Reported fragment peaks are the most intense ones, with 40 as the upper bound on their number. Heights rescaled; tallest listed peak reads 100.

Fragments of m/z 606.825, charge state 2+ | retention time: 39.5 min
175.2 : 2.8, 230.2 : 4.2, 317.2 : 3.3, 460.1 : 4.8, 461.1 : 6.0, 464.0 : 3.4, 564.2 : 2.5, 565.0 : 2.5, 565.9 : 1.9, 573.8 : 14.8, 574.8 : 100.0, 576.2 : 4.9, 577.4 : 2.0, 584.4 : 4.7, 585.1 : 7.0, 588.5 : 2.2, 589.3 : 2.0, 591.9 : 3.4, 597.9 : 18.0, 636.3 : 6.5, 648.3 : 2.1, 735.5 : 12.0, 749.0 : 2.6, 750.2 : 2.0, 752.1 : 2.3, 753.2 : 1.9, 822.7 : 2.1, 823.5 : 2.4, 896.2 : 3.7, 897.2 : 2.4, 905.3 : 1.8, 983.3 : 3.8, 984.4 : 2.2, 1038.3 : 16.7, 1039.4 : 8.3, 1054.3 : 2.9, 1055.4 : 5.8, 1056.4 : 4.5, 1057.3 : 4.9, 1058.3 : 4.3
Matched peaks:
648.3 → y6
317.2 → b1
464.0 → b2
565.0 → b3
636.3 → b4
735.5 → b5
1038.3 → b8
460.1 → y4-H2O
461.1 → y4-NH3
905.3 → b7-H2O
597.9 → prec-H2O++
1039.4 → b8 isotope
Sequence: (tmt)-SFTAVSTDR (99%)
Calculated mass: 1211.6349 Da
Bond coverage: 6 of 8
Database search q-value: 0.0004
Observed mass: 1211.635 Da

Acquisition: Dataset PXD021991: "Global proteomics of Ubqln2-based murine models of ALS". Organisms in this study: Homo sapiens and Mus musculus. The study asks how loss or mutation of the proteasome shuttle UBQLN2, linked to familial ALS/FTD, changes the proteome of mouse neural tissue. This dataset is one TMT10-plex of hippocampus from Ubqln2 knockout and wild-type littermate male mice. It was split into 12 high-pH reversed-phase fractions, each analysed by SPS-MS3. Sample details: material: hippocampus; tmt channels: Ubqln2 knockout and wild type littermates mixed; method: TMT10-plex SPS-MS3, Orbitrap Fusion; fraction: 5. The digestion used trypsin. Fragmented using CID. Fragment tolerance: 0.5 m/z.